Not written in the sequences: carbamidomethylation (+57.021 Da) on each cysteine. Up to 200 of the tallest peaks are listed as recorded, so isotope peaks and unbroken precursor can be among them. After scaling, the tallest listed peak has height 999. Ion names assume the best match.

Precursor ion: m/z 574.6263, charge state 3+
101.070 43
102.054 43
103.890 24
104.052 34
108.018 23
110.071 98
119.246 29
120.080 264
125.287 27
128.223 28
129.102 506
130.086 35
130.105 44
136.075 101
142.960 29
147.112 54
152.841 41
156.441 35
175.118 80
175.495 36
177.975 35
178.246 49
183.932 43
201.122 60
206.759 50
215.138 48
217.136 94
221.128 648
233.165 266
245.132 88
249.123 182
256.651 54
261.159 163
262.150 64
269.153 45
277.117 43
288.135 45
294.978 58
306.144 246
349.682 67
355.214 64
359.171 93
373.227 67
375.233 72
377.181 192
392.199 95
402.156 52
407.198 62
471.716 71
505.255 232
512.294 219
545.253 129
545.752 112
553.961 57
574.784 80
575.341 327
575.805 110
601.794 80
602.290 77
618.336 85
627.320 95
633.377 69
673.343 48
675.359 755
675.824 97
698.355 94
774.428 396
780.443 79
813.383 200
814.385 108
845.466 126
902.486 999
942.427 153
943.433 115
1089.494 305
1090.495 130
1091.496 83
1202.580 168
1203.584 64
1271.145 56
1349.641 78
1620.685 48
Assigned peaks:
m/z 175.118: y1
m/z 262.150: y2
m/z 375.233: y3
m/z 512.294: y4
m/z 256.651: y4^2
m/z 627.320: y5
m/z 698.355: y6
m/z 349.682: y6^2
m/z 813.383: y7
m/z 407.198: y7^2
m/z 942.427: y8
m/z 471.716: y8^2
m/z 1089.494: y9
m/z 545.253: y9^2
m/z 1202.580: y10
m/z 601.794: y10^2
m/z 1349.641: y11
m/z 373.227: b3
m/z 633.377: b5
m/z 780.443: b6
m/z 355.214: b3-H2O
m/z 392.199: int(MIF)
m/z 102.054: immonium E
m/z 104.052: immonium M
m/z 110.071: immonium H
m/z 120.080: immonium F
m/z 545.752: y9^2 M+1
m/z 602.290: y10^2 M+1
m/z 814.385: y7 M+1
m/z 943.433: y8 M+1
m/z 1090.495: y9 M+1
m/z 1091.496: y9 M+2
m/z 1203.584: y10 M+1
Peptide: KMIFLFEDADHLSR
Assignment confidence: 99%
Monoisotopic mass: 1720.8607 Da
Precursor error: -2.1 ppm
Precursor neutral mass: 1720.857 Da
Order not fixed by the main ion series: K1-I3

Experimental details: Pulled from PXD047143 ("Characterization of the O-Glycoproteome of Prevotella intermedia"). The sample was sourced from Prevotella intermedia ATCC 25611 = DSM 20706. Sample conditions: strain: ATCC 25611. The protease here was trypsin. Spectrometer: Orbitrap Fusion Lumos.